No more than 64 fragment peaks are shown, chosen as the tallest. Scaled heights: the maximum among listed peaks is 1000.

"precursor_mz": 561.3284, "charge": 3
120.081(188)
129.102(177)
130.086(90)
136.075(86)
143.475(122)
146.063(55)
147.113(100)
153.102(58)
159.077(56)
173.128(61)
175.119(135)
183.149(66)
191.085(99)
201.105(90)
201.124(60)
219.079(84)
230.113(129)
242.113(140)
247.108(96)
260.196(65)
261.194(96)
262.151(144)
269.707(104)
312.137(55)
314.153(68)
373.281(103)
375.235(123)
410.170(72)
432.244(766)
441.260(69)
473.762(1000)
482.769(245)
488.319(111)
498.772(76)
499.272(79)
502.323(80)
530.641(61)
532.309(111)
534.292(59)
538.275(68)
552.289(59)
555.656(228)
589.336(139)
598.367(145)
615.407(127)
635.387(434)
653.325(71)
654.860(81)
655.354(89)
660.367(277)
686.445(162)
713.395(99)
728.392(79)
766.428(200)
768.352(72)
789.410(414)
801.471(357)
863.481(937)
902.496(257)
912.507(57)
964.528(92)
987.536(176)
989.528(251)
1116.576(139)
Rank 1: KKPLVEE(+57.02)DALEILK
Confidence: favoured
Alternative assignments: KKPLVE(+57.02)EDALEILK [outside chance]
These differ only in where the modification sits.
Protein: Condensin complex subunit capg-1 (capg-1, G5EFJ4) | Residues: 1101-1114 | Neutral mass: 1680.963 Da
Ion assignments, taking the likeliest candidate: 147.113 is y1, 260.196 is y2, 373.281 is y3, 502.323 is y4, 615.407 is y5, 686.445 is y6, 801.471 is y7, 987.536 is y8, 1116.576 is y9, 713.395 is y12²⁺, 129.102 is b2²⁺, 441.260 is b7²⁺, 498.772 is b8²⁺, 534.292 is b9²⁺, 655.354 is b11²⁺, 130.086 is y1-NH3, 555.656 is parent-NH3³⁺, 499.272 is b8²⁺ M+1

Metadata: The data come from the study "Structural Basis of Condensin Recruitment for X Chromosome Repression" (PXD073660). Taxon: Caenorhabditis elegans. The study asks how the C. elegans dosage compensation condensin IDC is recruited to the X chromosomes and identifies SDC-3 as an adaptor binding the DPY-27 elbow. Purified recombinant condensin IDC subcomplexes and SDC-3 fragments were cross-linked with BS3 and analysed by cross-linking mass spectrometry to support cryo-EM structural modelling. Sample details: treatment: BS3 cross-linking; dose: 0.5 mM BS3; extract: in-gel trypsin digest of cross-linked bands. Peptides were produced with trypsin as the protease. Acquisition was done on Orbitrap Ascend.